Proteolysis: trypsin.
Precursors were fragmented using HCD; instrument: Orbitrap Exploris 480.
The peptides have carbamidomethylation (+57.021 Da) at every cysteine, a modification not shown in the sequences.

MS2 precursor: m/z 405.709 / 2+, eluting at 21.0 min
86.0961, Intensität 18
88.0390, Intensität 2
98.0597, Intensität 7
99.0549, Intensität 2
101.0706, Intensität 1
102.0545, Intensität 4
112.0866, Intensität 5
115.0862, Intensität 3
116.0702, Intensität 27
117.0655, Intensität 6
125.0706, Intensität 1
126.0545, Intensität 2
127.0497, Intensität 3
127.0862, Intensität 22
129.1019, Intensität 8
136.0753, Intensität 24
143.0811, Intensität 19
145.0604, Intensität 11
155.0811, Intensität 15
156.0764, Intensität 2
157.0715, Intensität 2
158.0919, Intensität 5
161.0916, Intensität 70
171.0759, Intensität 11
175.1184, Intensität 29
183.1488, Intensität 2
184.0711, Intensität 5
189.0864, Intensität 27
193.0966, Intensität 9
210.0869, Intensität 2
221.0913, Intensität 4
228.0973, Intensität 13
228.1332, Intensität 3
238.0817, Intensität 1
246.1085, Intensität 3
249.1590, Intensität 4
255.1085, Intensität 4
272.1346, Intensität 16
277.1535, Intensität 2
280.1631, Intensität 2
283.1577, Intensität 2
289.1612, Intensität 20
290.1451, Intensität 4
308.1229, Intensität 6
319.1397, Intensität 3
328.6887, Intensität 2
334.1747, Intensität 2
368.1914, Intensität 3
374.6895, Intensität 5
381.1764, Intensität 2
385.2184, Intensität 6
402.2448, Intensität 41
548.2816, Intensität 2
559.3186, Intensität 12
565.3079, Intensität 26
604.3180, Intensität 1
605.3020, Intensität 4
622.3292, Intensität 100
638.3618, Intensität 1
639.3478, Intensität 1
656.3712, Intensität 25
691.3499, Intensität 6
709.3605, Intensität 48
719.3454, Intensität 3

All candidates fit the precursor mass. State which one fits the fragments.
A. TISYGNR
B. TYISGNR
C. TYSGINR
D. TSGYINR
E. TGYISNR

Answer: D
A count of matched b and y ions gives 3 for A, 3 for B, 4 for C, 9 for D and 3 for E.

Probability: 99%
Interpreted peaks: 86.10: imm L/I, 112.09: imm R-NH3, 117.07: internal SG-CO, 127.05: internal SG-H2O, 136.08: imm Y, 145.06: internal SG, 158.09: y1-NH3, 161.09: a2, 171.08: b2-H2O, 175.12: y1, 189.09: b2, 193.10: internal GY-CO, 221.09: internal GY, 228.10: b3-H2O, 228.13: internal IN, 246.11: b3, 249.16: internal YI-CO, 272.13: y2-NH3, 277.15: internal YI, 283.16: y4++, 289.16: y2, 308.12: internal SGY, 334.17: internal GYI, 385.22: y3-NH3, 402.24: y3, 548.28: y4-NH3, 565.31: y4, 605.30: y5-NH3, 622.33: y5, 691.35: y6-H2O, 709.36: y6